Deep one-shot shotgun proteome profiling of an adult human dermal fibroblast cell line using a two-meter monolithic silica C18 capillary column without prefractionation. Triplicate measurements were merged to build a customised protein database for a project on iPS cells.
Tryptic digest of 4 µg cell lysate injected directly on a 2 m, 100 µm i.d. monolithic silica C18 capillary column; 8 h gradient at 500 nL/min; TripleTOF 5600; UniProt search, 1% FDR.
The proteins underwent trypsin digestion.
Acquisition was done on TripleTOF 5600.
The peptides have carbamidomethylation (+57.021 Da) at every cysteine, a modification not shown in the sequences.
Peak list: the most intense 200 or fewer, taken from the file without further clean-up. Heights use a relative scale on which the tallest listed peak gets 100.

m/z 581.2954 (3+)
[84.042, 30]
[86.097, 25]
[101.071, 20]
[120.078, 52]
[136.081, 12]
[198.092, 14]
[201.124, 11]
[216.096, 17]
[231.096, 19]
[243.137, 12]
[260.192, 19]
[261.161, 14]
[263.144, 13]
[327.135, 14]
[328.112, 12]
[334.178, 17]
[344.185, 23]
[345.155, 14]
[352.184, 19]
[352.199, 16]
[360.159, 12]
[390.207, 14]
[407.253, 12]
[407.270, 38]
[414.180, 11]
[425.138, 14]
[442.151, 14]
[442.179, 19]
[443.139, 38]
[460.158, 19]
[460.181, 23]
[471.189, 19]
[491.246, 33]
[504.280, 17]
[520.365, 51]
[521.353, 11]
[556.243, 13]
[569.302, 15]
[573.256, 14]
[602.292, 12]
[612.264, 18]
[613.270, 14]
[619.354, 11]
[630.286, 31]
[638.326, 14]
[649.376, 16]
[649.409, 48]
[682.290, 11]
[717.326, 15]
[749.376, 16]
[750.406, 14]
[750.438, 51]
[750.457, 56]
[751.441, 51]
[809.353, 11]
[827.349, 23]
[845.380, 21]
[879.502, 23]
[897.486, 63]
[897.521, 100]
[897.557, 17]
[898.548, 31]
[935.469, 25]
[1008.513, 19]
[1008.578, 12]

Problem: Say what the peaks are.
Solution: 260.192 = y2, 407.270 = y3, 750.438 = y6, 897.521 = y7, 216.096 = b2, 460.158 = b4, 573.256 = b5, 630.286 = b6, 845.380 = b8, 879.502 = y7-H2O, 504.280 = y8-H2O(2+), 327.135 = b3-H2O, 328.112 = b3-NH3, 442.151 = b4-H2O, 443.139 = b4-NH3, 612.264 = b6-H2O, 827.349 = b8-H2O, 101.071 = a1, 344.185 = internal TEI, 390.207 = internal EIF, 86.097 = imm(L/I), 120.078 = imm(F), 613.270 = b6-H2O+i

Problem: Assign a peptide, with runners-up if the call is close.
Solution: QSEDLGSQFTEIFIK 99%

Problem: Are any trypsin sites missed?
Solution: None were missed.

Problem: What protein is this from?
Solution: General vesicular transport factor p115 (USO1, O60763), residues 105 to 119.